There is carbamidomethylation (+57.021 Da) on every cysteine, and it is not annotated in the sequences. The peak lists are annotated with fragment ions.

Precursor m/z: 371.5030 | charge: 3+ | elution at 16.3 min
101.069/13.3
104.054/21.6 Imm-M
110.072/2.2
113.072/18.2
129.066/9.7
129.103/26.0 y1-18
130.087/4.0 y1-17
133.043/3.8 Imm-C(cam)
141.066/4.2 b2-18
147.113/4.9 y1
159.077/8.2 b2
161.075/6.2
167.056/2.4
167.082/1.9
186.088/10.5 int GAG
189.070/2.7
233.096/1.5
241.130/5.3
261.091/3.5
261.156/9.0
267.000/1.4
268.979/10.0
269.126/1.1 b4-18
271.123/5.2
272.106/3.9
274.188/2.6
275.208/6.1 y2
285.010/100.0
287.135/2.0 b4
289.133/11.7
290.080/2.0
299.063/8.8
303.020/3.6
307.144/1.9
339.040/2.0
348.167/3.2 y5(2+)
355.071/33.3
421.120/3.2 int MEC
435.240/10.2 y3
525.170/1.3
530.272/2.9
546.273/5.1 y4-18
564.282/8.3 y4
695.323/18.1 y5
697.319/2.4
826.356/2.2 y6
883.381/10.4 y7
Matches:
1. TGAGMMECKK	99%
Formula: C43H77N13O15S3; Calculated monoisotopic mass: 1111.4824 Da; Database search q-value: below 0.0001; Neutral mass: 1111.487 Da; Order not shown by the fragments: T1-G2

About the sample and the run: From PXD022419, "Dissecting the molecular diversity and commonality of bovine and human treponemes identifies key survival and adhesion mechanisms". Digestion of the proteins employed trypsin. Instrument of acquisition: Q Exactive.